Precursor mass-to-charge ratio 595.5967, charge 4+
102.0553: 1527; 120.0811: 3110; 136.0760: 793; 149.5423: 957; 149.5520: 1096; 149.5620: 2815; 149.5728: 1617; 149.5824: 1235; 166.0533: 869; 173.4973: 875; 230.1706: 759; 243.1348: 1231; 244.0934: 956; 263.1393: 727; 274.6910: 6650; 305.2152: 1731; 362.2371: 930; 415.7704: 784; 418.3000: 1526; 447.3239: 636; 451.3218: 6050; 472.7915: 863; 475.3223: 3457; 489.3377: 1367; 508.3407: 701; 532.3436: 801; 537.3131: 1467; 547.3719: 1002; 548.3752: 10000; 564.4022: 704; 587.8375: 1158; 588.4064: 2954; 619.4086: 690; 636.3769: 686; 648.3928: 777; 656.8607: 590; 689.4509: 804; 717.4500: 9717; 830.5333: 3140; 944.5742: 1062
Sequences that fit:
1. (+304.21)-GILEINETSSVLEAAPK(+304.21) [confident, 99%]
Modifications: a TMTpro tag on the N-terminus and a TMTpro tag on K17
Matched intensity: 65%
Cleavages seen: 9 of 16
Neutral mass: 2378.358 Da
Residues the ladder does not order: E7-A14
Assigned peaks: 548.3752 (y2+); 717.4500 (b4+); 274.6910 (y2++); 451.3218 (y1+); 475.3223 (b2+); 830.5333 (b5+); 588.4064 (b3+); 305.2152 (cleaved tag); 102.0553 (E immonium); 243.1348 (internal LE); 944.5742 (b6+); 244.0934 (internal NE); 362.2371 (b1+); 689.4509 (a4+); 619.4086 (y3+); 447.3239 (a2+)

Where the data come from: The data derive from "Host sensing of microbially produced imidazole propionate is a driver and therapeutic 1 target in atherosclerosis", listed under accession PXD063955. The sample derives from Mus musculus. The protein sample was treated with trypsin for digestion. Peptides were fragmented with HCD and the spectra were recorded on Orbitrap Fusion.